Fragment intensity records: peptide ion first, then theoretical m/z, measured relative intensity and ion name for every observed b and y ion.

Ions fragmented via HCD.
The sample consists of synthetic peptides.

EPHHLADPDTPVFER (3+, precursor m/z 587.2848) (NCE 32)
#1 175.119 | 90 y1
#2 304.162 | 30 y2
#3 324.179 | 350 y5++
#4 374.703 | 60 y6++
#5 451.230 | 310 y3
#6 480.743 | 70 y8++
#7 501.220 | 30 b4
#8 506.728 | 20 b9++
#9 550.298 | 230 y4
#10 614.305 | 30 b5
#11 630.317 | 30 y11++
#12 647.351 | 1000 y5
#13 685.342 | 30 b6
#14 748.399 | 230 y6
#15 800.369 | 90 b7
#16 863.426 | 110 y7
#17 960.479 | 120 y8
#18 1012.448 | 30 b9
#19 1113.496 | 20 b10

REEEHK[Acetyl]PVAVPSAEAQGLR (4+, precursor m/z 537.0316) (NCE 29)
#1 175.119 | 70 y1
#2 272.664 | 30 y5++
#3 345.224 | 190 y3
#4 349.845 | 10 b8+++
#5 373.524 | 30 b9+++
#6 426.204 | 240 b6++
#7 464.746 | 290 y9++
#8 473.283 | 230 y4
#9 474.730 | 40 b7++
#10 524.265 | 390 b8++
#11 544.236 | 20 b4
#12 544.320 | 330 y5
#13 559.783 | 1000 b9++
#14 609.317 | 730 b10++
#15 657.844 | 10 b11++
#16 673.363 | 210 y6
#17 681.295 | 30 b5
#18 701.360 | 90 b12++
#19 736.878 | 80 b13++
#20 744.400 | 140 y7
#21 801.400 | 90 b14++
#22 831.432 | 170 y8
#23 851.401 | 180 b6
#24 928.485 | 120 y9
#25 1118.559 | 30 b9
#26 1217.627 | 70 b10

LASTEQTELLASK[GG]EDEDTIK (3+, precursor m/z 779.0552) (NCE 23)
#1 147.113 | 30 y1
#2 185.128 | 420 b2
#3 272.160 | 90 b3
#4 361.245 | 30 y3
#5 373.208 | 20 b4
#6 476.271 | 30 y4
#7 502.251 | 40 b5
#8 546.264 | 40 y8++
#9 589.780 | 110 y9++
#10 605.314 | 30 y5
#11 625.299 | 140 y10++
#12 630.309 | 30 b6
#13 681.841 | 60 y11++
#14 720.341 | 60 y6
#15 731.357 | 10 b7
#16 738.383 | 40 y12++
#17 802.904 | 40 y13++
#18 849.384 | 90 y7
#19 853.428 | 120 y14++
#20 860.400 | 40 b8
#21 917.457 | 150 y15++
#22 973.484 | 110 b9
#23 981.979 | 210 y16++
#24 1032.503 | 210 y17++
#25 1076.019 | 1000 y18++
#26 1086.568 | 30 b10
#27 1091.521 | 40 y8
#28 1111.537 | 210 y19++
#29 1157.605 | 20 b11
#30 1178.554 | 90 y9
#31 1249.591 | 100 y10
#32 1362.675 | 30 y11
#33 1475.759 | 10 y12

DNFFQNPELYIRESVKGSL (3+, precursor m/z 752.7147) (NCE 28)
#1 132.102 | 100 y1
#2 219.134 | 50 y2
#3 230.077 | 760 b2
#4 377.146 | 510 b3
#5 404.250 | 100 y4
#6 494.793 | 30 y9++
#7 524.214 | 90 b4
#8 576.325 | 80 y10++
#9 632.867 | 50 y11++
#10 697.388 | 60 y12++
#11 719.393 | 50 y7
#12 745.914 | 1000 y13++
#13 802.936 | 880 y14++
#14 866.965 | 770 y15++
#15 875.495 | 40 y8
#16 940.499 | 820 y16++
#17 1014.033 | 280 y17++
#18 1490.821 | 30 y13

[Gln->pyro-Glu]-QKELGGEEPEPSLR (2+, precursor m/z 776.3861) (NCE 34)
#1 175.119 | 170 y1
#2 240.134 | 400 b2
#3 288.203 | 40 y2
#4 369.177 | 500 b3
#5 375.235 | 30 y3
#6 472.288 | 740 y4
#7 482.261 | 170 b4
#8 539.282 | 60 b5
#9 596.304 | 30 b6
#10 601.330 | 30 y5
#11 698.383 | 1000 y6
#12 725.346 | 60 b7
#13 827.426 | 300 y7
#14 854.389 | 70 b8
#15 956.468 | 160 y8
#16 1013.490 | 340 y9
#17 1070.511 | 1000 y10
#18 1080.484 | 40 b10
#19 1183.595 | 300 y11
#20 1312.638 | 120 y12

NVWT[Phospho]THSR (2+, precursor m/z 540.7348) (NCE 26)
#1 175.119 | 70 y1
#2 214.119 | 750 b2
#3 262.151 | 160 y2
#4 399.210 | 200 y3
#5 400.198 | 180 b3
#6 434.179 | 510 y6++
#7 483.713 | 300 y7++
#8 500.258 | 320 y4
#9 681.272 | 230 y5
#10 867.351 | 1000 y6

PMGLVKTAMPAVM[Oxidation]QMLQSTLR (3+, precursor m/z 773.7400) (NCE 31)
#1 175.119 | 352 y1
#2 229.101 | 185 b2
#3 286.122 | 93 b3
#4 288.203 | 93 y2
#5 389.251 | 74 y3
#6 399.206 | 333 b4
#7 476.283 | 593 y4
#8 498.274 | 352 b5
#9 549.296 | 315 b11++
#10 562.284 | 167 y9++
#11 598.830 | 74 b12++
#12 604.341 | 722 y5
#13 626.369 | 241 b6
#14 672.348 | 167 b13++
#15 695.863 | 259 y12++
#16 717.425 | 1000 y6
#17 736.377 | 130 b14++
#18 798.454 | 204 b8
#19 848.466 | 611 y7
#20 911.473 | 148 y16++
#21 929.495 | 574 b9
#22 976.524 | 815 y8
#23 1097.585 | 296 b11
#24 1123.560 | 389 y9
#25 1196.653 | 185 b12

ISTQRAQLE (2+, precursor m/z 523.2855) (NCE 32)
#1 201.123 | 270 b2
#2 372.704 | 50 y6++
#3 423.227 | 50 y7++
#4 616.341 | 1000 y5
#5 744.400 | 470 y6
#6 845.448 | 710 y7
#7 932.480 | 920 y8

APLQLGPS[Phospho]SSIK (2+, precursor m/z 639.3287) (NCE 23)
#1 147.113 | 370 y1
#2 169.097 | 230 b2
#3 260.197 | 80 y2
#4 282.181 | 210 b3
#5 410.240 | 510 b4
#6 434.261 | 120 y4
#7 498.742 | 100 y9++
#8 523.324 | 760 b5
#9 555.284 | 250 y10++
#10 580.345 | 260 b6
#11 603.810 | 540 y11++
#12 698.312 | 170 y6
#13 755.333 | 1000 y7
#14 868.418 | 680 y8
#15 996.476 | 80 y9
#16 1109.560 | 120 y10

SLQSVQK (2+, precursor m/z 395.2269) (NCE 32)
#1 147.113 | 387 y1
#2 201.123 | 600 b2
#3 275.171 | 562 y2
#4 329.182 | 62 b3
#5 374.240 | 312 y3
#6 461.272 | 750 y4
#7 589.330 | 1000 y5
#8 702.414 | 62 y6

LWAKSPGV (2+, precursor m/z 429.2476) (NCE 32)
#1 118.086 | 100 y1
#2 175.108 | 50 y2
#3 272.160 | 1000 y3
#4 300.171 | 180 b2
#5 359.193 | 650 y4
#6 372.706 | 50 y7++
#7 487.287 | 180 y5
#8 558.325 | 820 y6
#9 586.335 | 40 b5
#10 740.409 | 20 b7
#11 744.404 | 190 y7

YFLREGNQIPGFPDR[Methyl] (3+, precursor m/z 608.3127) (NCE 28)
#1 189.135 | 60 y1
#2 311.139 | 50 b2
#3 351.682 | 230 y6++
#4 401.214 | 70 y3
#5 440.719 | 30 b7++
#6 504.749 | 140 b8++
#7 548.283 | 30 y4
#8 561.291 | 30 b9++
#9 580.324 | 30 b4
#10 605.304 | 90 y5
#11 702.357 | 1000 y6
#12 756.900 | 20 y13++
#13 815.441 | 20 y7
#14 880.431 | 70 b7
#15 1008.490 | 350 b8
#16 1121.574 | 110 b9